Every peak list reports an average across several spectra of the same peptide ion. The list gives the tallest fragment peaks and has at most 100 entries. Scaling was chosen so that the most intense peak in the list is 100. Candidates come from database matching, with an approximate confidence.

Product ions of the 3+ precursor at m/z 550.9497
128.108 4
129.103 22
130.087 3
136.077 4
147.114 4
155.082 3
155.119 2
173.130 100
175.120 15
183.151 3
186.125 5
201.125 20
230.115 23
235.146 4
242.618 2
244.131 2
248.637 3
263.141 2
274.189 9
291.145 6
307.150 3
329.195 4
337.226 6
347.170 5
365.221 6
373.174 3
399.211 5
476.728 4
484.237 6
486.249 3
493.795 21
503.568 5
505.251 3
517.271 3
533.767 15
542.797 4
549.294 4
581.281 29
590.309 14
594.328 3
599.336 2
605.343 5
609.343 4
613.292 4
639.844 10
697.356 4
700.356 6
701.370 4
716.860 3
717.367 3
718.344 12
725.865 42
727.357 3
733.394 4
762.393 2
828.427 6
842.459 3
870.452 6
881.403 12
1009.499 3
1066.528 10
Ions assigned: immonium Y = 136.077; a2 = 173.130; y1 = 175.120; int. GK = 186.125; b2 = 201.125; y4 2+ = 242.618; y5 2+ = 291.145; y3 = 347.170; b4 = 373.174; int. GKYH = 486.249; y8 2+ = 505.251; y14 3+ = 517.271; y9 2+ = 533.767; y5 = 581.281; y10 2+ = 590.309; y11 2+ = 639.844; y12 2+ = 697.356; y13-H2O 2+ = 716.860; y13-H2O 2+ isotope = 717.367; y6 = 718.344; y13 2+ = 725.865; y7 = 881.403; y8 = 1009.499; y9 = 1066.528
Call: TVGDVLGKYHPHGDR (prob. 99%)
Modified residues: none
Explained intensity: 61%

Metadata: Sample source (organism): Escherichia coli. The fragments were produced by HCD.